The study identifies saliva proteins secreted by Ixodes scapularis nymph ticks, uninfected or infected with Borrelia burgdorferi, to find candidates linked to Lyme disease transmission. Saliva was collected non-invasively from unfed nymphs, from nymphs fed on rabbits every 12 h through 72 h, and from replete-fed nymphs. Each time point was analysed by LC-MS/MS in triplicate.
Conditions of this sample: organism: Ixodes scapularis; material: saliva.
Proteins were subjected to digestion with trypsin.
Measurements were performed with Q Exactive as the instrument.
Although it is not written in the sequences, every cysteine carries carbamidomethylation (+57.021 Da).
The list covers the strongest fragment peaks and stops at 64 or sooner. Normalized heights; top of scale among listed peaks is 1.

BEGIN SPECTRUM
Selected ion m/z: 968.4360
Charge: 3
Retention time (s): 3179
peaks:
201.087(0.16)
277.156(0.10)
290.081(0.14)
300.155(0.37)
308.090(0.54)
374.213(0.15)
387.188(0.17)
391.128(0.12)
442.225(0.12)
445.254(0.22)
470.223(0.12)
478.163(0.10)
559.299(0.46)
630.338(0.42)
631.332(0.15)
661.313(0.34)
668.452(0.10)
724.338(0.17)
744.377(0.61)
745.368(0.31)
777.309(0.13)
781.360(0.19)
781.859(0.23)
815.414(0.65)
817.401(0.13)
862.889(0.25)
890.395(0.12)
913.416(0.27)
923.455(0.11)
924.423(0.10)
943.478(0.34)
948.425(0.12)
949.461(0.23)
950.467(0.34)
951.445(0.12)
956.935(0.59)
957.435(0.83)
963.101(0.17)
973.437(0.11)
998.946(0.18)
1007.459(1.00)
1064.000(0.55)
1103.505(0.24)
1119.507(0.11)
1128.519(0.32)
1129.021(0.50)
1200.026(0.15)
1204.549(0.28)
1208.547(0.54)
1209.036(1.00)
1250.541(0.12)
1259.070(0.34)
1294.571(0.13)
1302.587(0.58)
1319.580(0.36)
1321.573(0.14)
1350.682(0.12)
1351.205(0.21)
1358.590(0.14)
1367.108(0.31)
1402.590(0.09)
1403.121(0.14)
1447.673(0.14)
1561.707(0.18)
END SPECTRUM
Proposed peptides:
1. VAESTCELTSTYNKDTCQANANAAQR	99%
Monoisotopic mass: 2902.2821 Da
Error: +1.4 ppm
Explained intensity: 74%
Backbone bonds with an ion: 22 of 25
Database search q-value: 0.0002
Organism: Ixodes scapularis
Stretches of unproven order: V1-A2, A24-R26
Peak labels: 201.087 int AE | 290.081 int CE | 300.155 b3 | 374.213 y3 | 387.188 b4 | 391.128 int TCE | 445.254 y4 | 470.223 b5-H2O | 478.163 int ESTC | 559.299 y5 | 630.338 y6 | 724.338 y13++ | 744.377 y7 | 777.309 b7 | 781.360 y14++ | 781.859 y14++ 13C | 815.414 y8 | 862.889 y15++ | 890.395 b8 | 913.416 y16++ | 943.478 y9 | 948.425 y17-NH3++ | 956.935 y17++ | 957.435 y17++ 13C | 973.437 b9-H2O | 998.946 y18-NH3++ | 1007.459 y18++ | 1064.000 y19++ | 1103.505 y10 | 1119.507 y20-H2O++ | 1128.519 y20++ | 1129.021 y20++ 13C | 1200.026 y21-NH3++ | 1204.549 y11 | 1208.547 y21++ | 1250.541 y22-NH3++ | 1259.070 y22++ | 1302.587 y23++ | 1319.580 y12 | 1358.590 y24-NH3++ | 1367.108 y24++ | 1447.673 y13 | 1561.707 y14